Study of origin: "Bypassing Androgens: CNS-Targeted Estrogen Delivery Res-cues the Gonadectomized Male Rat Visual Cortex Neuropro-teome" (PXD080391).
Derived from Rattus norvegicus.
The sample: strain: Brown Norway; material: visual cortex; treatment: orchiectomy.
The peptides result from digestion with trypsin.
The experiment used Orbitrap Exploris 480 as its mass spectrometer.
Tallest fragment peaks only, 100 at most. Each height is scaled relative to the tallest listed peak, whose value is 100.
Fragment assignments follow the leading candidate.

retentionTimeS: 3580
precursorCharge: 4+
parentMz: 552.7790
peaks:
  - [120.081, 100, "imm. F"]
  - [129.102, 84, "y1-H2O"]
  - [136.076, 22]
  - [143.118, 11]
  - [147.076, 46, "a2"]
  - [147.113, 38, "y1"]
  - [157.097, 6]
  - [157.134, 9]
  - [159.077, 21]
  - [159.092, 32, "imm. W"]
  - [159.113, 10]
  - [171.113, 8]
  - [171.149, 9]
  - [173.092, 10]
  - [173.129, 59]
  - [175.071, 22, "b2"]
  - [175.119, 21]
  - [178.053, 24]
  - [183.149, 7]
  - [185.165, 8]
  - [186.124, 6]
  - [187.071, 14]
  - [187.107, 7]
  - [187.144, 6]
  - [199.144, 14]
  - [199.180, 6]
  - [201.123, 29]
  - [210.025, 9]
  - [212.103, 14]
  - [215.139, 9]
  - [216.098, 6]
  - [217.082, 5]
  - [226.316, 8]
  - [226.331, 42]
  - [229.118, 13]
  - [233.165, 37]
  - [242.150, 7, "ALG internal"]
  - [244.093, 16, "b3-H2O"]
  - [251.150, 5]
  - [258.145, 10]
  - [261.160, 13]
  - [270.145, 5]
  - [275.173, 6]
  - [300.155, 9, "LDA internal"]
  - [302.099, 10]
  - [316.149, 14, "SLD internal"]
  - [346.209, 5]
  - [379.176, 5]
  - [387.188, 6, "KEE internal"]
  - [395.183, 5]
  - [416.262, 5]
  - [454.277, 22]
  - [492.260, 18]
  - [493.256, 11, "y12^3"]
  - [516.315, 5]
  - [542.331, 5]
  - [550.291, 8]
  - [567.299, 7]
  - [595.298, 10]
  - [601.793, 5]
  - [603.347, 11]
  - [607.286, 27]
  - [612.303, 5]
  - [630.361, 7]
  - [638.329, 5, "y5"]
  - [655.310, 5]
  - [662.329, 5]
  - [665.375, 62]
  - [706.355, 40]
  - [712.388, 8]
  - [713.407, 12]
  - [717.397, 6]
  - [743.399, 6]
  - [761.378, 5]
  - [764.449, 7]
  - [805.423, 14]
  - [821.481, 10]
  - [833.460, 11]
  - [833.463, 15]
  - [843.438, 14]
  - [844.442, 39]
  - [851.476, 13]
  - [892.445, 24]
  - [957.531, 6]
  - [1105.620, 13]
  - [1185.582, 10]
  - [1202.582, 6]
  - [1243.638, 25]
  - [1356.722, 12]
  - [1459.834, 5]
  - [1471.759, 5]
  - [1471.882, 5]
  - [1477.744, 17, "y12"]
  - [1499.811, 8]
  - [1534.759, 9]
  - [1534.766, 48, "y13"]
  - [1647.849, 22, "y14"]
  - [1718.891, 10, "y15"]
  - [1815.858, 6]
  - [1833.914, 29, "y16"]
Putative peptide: SSSLDALGPARKEEEASFWK
Chance of being right: 0.90
Could also be: nothing close
Elemental formula: C97H150N26O33; Theoretical neutral mass: 2207.0859 Da; Error: +0.5 ppm; Backbone bonds with an ion: 8 of 19; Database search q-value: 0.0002; From protein: Similar to human chromosome 1 open reading frame 198 (C19h1orf198, D3ZY47); Organism: Rattus norvegicus; Observed mass: 2207.087 Da